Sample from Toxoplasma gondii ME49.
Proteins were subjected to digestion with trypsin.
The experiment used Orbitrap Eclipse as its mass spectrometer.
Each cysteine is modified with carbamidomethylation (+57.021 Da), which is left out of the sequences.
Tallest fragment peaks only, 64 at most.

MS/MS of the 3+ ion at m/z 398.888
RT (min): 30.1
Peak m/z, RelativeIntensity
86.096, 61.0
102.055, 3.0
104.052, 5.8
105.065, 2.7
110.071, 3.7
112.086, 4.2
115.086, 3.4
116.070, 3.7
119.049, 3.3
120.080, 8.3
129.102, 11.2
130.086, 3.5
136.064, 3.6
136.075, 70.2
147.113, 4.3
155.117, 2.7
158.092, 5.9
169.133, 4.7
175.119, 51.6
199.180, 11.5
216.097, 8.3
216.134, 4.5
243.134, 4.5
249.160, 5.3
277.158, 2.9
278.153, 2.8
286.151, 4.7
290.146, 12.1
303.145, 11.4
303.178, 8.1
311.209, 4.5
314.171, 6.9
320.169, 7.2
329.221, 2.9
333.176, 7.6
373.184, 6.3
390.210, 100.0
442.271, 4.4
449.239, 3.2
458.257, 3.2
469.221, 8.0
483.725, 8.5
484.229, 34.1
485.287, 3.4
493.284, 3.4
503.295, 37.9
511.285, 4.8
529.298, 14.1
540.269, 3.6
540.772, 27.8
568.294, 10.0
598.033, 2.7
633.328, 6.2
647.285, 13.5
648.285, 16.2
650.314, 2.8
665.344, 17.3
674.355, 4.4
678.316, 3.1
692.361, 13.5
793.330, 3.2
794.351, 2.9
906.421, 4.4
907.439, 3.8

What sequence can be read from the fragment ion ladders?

Precursor: m/z 398.888; charge: 3+; neutral mass: 1193.642 Da.

y ladder as read from the C-terminus, with water plus a proton (19.018) as the base:
y1 175.119: +156.101 = R
y2 303.178: +128.059 = Q
y3 390.210: +87.032 = S
y4 503.295: +113.085 = L/I
Last y ion to MH+: 691.35 = residues not identified by this step

b series, reading in from the N-terminus, initial value a proton (1.007):
b2 216.134: +215.127 = a gap that may be K + S (this step gives no order)
b3 329.221: +113.087 = L/I
b4 458.257: +129.036 = E
b5 529.298: +71.041 = A
b6 692.361: +163.063 = Y

That gives [gap 215.127]LEAYLSQR; these steps do not settle the rest. Each L may be isoleucine.

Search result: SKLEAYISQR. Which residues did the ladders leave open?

215.127 Da is SK, whose residues add up to 215.127.
Peptide mass: 1193.640 Da (calculated).

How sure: 99%
Ions assigned:
86.096 → immonium L/I
102.055 → immonium E
112.086 → immonium R-NH3
136.075 → immonium Y
158.092 → y1-NH3+
175.119 → y1+
216.097 → internal SQ
216.134 → b2+
243.134 → internal LE
286.151 → y2-NH3+
303.178 → y2+
311.209 → b3-H2O+
314.171 → internal LEA
329.221 → b3+
373.184 → y3-NH3+
390.210 → y3+
458.257 → b4+
485.287 → y4-H2O+
503.295 → y4+
511.285 → b5-H2O+
529.298 → b5+
674.355 → b6-H2O+
692.361 → b6+